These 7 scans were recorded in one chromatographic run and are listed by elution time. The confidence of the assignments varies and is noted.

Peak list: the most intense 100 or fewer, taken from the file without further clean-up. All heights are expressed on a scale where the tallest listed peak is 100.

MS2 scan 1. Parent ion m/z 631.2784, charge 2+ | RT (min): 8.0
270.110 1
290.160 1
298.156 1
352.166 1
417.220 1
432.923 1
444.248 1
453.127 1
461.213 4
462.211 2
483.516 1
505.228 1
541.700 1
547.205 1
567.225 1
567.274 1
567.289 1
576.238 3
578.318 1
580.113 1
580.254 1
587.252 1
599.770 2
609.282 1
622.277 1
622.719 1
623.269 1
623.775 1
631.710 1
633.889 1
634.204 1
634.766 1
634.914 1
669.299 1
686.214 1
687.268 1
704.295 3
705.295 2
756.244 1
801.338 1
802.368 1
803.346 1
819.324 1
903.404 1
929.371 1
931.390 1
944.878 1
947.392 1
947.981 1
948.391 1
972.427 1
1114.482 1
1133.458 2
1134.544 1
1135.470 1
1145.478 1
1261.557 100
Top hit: KWQDQN[Deamidated]GNDR
ID confidence: 90%
Ion assignments: 298.156 b2-NH3, 461.213 y4, 576.238 y5, 622.277 precursor-H2O^2, 669.299 b5-NH3, 687.268 y6-NH3, 704.295 y6, 705.295 y6 13C, 819.324 y7, 929.371 y8-H2O, 947.392 y8, 948.391 y8 13C, 972.427 b8, 1133.458 y9, 1261.557 precursor

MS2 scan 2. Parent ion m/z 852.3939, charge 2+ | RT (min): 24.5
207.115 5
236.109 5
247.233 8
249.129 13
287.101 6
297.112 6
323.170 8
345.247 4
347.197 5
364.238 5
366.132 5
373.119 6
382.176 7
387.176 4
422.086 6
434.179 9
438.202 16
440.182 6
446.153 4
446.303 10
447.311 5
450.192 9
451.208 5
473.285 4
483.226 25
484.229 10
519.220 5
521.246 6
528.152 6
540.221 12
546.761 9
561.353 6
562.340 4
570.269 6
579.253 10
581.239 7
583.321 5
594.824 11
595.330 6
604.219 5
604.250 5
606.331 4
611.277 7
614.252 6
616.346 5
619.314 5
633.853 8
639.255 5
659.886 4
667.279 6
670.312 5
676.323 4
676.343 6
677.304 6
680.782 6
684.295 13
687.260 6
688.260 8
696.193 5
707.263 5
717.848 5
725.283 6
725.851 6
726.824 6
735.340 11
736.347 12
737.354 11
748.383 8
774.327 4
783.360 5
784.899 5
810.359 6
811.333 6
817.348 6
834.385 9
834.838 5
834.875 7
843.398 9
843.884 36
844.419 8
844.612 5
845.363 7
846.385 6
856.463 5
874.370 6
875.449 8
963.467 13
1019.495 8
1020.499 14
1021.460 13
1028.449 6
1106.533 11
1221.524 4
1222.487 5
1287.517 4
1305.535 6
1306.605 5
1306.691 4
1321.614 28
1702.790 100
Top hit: AYFTNSGSEAN[Deamidated]DTVVK
ID confidence: 45%
Other candidates: AYFTNSGSEANDTVVK selected as M+1 (35%); AYFTN[Deamidated]SGSEANDTVVK (5%)
Ion assignments for the first candidate: 207.115 a2, 345.247 y3, 382.176 b3, 446.303 y4, 447.311 y4 13C, 483.226 b4, 484.229 b4 13C, 579.253 b5-H2O, 611.277 y12^2, 667.279 b6-NH3, 676.343 y6, 684.295 b6, 726.824 y14-NH3^2, 735.340 y14^2, 811.333 b8-NH3, 843.398 precursor-H2O^2, 843.884 precursor-NH3^2, 963.467 y9, 1020.499 y10, 1028.449 b10

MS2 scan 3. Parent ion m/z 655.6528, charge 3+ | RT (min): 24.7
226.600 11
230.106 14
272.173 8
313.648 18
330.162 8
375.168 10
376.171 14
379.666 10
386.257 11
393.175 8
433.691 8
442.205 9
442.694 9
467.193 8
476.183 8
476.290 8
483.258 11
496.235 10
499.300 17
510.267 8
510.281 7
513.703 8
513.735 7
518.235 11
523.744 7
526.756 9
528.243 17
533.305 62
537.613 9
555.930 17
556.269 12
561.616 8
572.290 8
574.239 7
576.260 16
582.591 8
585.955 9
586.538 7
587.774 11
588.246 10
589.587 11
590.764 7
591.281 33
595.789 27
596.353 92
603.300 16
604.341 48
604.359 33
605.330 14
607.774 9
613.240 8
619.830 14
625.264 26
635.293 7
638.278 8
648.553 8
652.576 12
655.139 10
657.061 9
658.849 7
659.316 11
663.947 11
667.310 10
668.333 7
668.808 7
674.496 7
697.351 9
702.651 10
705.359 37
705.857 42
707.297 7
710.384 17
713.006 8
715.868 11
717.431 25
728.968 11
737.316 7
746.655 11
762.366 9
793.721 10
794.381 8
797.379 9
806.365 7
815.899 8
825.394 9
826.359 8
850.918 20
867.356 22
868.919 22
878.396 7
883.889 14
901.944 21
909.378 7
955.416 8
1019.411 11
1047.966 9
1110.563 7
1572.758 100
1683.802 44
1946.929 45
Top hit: YTQYGNKN[Deamidated]YDLAGTTVR
ID confidence: 90%
Ion assignments: 375.168 b3-H2O, 393.175 b3, 476.290 y4, 533.305 y5, 604.341 y6, 619.830 y11^2, 668.333 y12-NH3^2, 705.359 y13^2, 705.857 y13^2 13C, 717.431 y7, 850.918 y15^2, 1110.563 y10, 1572.758 y14, 1683.802 y15-NH3

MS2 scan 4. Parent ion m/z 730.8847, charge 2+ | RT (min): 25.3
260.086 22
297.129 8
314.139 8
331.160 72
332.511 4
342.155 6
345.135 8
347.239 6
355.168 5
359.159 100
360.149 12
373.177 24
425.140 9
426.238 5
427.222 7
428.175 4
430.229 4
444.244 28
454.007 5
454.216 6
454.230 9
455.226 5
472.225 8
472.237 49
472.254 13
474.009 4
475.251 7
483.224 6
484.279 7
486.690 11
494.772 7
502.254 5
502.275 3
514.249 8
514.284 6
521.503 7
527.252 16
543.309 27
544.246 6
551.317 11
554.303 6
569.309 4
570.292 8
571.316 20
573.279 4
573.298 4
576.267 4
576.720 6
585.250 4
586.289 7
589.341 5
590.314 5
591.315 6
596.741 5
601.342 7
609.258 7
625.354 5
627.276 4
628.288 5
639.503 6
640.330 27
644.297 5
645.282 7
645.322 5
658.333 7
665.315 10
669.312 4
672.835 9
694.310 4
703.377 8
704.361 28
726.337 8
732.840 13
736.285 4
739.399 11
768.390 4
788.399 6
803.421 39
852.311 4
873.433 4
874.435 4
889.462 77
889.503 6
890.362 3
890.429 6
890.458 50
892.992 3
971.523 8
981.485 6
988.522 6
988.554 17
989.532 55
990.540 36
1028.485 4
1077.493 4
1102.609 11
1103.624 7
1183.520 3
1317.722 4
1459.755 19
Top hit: SGDVIVSVNN[Deamidated]QTVK
ID confidence: 65%
Other candidates: SGDVIVSVNNQ[Deamidated]TVK (20%); SGDVIVSVN[Deamidated]NQTVK (10%)
The site of the modification is ambiguous.
Ion assignments for the first candidate: 260.086 b3, 331.160 a4, 359.159 b4, 444.244 a5, 454.230 b5-H2O, 472.237 b5, 543.309 a6, 571.316 b6, 573.279 y5-NH3, 590.314 y5, 601.342 y11^2, 640.330 b7-H2O, 658.333 b7, 704.361 y6, 739.399 b8-H2O, 803.421 y7, 873.433 y8-NH3, 874.435 y8-NH3 13C, 971.523 y9-H2O, 989.532 y9, 990.540 y9 13C, 1102.609 y10

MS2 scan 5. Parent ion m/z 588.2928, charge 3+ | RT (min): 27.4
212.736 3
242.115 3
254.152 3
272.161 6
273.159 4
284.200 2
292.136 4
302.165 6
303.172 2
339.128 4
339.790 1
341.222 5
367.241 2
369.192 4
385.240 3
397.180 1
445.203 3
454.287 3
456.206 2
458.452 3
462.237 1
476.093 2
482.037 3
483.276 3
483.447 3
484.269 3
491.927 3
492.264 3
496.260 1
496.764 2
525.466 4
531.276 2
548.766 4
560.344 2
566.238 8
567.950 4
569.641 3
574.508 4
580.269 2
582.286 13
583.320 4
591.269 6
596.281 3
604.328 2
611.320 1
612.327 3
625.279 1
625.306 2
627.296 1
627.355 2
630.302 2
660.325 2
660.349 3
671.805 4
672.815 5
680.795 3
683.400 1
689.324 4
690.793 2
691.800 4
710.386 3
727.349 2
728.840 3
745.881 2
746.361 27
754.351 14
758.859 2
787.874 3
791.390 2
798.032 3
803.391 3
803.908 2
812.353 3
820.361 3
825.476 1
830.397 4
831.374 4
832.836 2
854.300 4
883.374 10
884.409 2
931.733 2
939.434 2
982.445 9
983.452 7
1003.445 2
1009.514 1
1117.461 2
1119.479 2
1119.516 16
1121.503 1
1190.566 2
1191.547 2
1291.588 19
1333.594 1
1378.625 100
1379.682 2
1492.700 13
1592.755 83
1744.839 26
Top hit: GITISTAHVEYETAN[Deamidated]R
ID confidence: 95%
Ion assignments: 254.152 b3-H2O, 272.161 b3, 367.241 b4-H2O, 385.240 b4, 445.203 y4-NH3, 462.237 y4, 496.260 b10-H2O^2, 496.764 b10-H2O^2 13C, 582.286 precursor-H2O^3, 591.269 y5, 746.361 y13^2, 754.351 y6, 787.874 y14-H2O^2, 883.374 y7, 982.445 y8, 983.452 y8 13C, 1009.514 b10, 1119.516 y9, 1190.566 y10, 1291.588 y11, 1378.625 y12, 1592.755 y14

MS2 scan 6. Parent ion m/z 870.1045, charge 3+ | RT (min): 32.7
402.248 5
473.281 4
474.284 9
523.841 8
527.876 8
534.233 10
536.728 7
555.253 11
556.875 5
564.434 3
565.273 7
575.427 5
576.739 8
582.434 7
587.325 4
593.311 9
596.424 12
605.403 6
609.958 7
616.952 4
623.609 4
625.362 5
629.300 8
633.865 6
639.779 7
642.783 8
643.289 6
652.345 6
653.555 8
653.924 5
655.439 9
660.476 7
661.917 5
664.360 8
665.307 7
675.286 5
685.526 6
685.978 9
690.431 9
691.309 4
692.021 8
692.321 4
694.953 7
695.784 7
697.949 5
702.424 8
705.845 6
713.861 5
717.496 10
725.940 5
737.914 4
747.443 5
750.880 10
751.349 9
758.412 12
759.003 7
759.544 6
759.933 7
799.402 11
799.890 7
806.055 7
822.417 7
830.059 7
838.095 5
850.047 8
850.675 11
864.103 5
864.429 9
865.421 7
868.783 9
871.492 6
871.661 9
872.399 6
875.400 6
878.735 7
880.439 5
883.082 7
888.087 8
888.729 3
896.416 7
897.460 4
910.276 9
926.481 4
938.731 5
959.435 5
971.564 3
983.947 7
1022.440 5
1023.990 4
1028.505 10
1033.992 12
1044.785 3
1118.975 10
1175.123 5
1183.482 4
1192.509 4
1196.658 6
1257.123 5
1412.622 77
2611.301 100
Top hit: VN[Deamidated]AGPNHQHEAQQPEVLDVAALNR
ID confidence: 15%
Other candidates: VNAGPNHQHEAQ[Deamidated]QPEVLDVAALNR (10%); VNAGPN[Deamidated]HQHEAQQPEVLDVAALNR (10%); VNAGPNHQ[Deamidated]HEAQQPEVLDVAALNR (5%)
The site of the modification is ambiguous.
Ion assignments for the first candidate: 402.248 y3, 473.281 y4, 534.233 b10-H2O^2, 642.783 b12^2, 643.289 b12^2 13C, 691.309 b7, 758.412 y7, 864.103 precursor-H2O^3, 1023.990 b19-H2O^2, 1196.658 y11, 1412.622 b13

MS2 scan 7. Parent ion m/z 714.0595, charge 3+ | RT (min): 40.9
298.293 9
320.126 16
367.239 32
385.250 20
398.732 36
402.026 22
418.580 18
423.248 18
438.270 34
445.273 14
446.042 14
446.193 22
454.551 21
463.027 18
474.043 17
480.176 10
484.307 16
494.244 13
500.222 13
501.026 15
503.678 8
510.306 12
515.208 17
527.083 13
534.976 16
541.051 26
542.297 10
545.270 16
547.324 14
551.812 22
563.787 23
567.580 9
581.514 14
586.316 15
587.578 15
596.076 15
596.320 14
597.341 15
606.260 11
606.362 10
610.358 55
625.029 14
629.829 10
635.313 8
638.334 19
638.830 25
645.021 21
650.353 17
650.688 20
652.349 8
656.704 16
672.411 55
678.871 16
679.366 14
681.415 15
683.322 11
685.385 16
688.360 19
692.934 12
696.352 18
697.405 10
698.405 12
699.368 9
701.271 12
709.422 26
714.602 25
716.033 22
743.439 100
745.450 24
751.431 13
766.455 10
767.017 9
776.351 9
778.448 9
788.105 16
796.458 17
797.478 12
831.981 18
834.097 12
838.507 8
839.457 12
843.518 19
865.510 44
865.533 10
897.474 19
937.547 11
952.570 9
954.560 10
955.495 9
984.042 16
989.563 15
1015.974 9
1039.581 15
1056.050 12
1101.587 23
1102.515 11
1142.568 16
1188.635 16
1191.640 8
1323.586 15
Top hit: GVPGLVATAVSSN[Deamidated]GSVANINAIK
ID confidence: 70%
Ion assignments: 438.270 internal PGLVA, 445.273 y4, 542.297 y11-H2O^2, 629.829 y13-NH3^2, 638.334 y13^2, 638.830 y13^2 13C, 672.411 y6, 678.871 y14-H2O^2, 743.439 y7, 766.455 b9, 865.510 b10, 984.042 y21-NH3^2, 1039.581 b12, 1101.587 y11, 1188.635 y12

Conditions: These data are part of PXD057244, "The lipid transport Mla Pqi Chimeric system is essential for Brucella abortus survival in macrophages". Sample from Brucella abortus. Conditions of this sample: material: cell lysate; extract: Strep-tag affinity pull-down of MpcA (MagStrep XT beads). The proteins had been digested by trypsin. Instrument | timsTOF Pro.